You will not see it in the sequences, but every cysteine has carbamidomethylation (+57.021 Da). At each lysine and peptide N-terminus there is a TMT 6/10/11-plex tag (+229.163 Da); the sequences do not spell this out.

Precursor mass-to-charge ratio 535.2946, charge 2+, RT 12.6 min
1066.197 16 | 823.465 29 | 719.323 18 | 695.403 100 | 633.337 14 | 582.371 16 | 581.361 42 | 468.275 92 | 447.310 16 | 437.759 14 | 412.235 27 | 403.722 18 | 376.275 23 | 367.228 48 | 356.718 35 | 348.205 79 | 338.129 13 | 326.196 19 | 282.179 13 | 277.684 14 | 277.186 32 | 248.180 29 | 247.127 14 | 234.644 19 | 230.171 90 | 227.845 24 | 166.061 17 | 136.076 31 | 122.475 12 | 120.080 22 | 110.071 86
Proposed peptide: HTLNQID, probability 95%
Mods: only the fixed ones
Elemental formula: C43[13C]4H77N12[15N]O15
Calculated mass: 1068.5767 Da
Error: -1.9 ppm
Cleavages seen: 5 of 6
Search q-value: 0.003
Precursor neutral mass: 1068.575 Da
Peptide ends: one end was not made by the enzyme
Residues whose order the peaks leave open: I6-D7
Interpreted peaks: b4 = 695.40, b2 = 468.28, whole tag = 230.17, imm. H = 110.07, b4++ = 348.21, b1 = 367.23, b3 = 581.36, b5 = 823.47, b5++ = 412.24, b5-NH3++ = 403.72, y2 = 247.13

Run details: The sample material stems from Homo sapiens. Proteins were cut into peptides with trypsin. Fragment spectra were generated by HCD and measured on Orbitrap Exploris 480.